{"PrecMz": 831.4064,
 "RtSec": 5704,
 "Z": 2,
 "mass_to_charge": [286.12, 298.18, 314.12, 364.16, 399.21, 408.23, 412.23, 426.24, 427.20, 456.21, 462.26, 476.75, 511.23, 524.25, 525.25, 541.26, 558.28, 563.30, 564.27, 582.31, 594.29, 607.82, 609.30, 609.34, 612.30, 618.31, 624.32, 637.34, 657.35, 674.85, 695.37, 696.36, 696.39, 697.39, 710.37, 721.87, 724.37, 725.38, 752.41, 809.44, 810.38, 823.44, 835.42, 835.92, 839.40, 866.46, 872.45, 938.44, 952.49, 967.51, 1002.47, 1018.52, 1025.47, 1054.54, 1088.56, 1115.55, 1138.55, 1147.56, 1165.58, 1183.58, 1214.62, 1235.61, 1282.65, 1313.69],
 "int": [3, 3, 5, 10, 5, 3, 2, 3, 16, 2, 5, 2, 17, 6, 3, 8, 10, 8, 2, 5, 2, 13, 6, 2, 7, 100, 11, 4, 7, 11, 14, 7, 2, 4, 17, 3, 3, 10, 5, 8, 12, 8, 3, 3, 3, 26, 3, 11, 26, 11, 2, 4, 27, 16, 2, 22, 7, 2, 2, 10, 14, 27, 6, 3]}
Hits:
1. C(pyrocam)GLLPLSQDALFC(cam)GK 70%
What each peak is:
* 618.31 = y11++
* 1235.61 = y11
* 1025.47 = y9
* 511.23 = y4
* 427.20 = b4
* 810.38 = y7
* 674.85 = y12++
* 938.44 = y8
* 624.32 = y5
* 364.16 = y3
* 541.26 = internal-PLSQD
* 612.30 = internal-PLSQDA
* 1138.55 = y10
* 524.25 = b5
* 609.30 = y11-H2O++
* 399.21 = a4
* 314.12 = b3
* 637.34 = b6
* 298.18 = internal-PLS
* 426.24 = internal-PLSQ
* 286.12 = a3
* 724.37 = b7
* 609.34 = a6

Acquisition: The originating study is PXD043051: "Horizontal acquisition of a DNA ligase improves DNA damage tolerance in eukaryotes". The biological material was derived from Adineta vaga. Experimental condition: material: whole animal soluble protein extract. Proteins were subjected to digestion with trypsin. Data acquired on timsTOF Pro.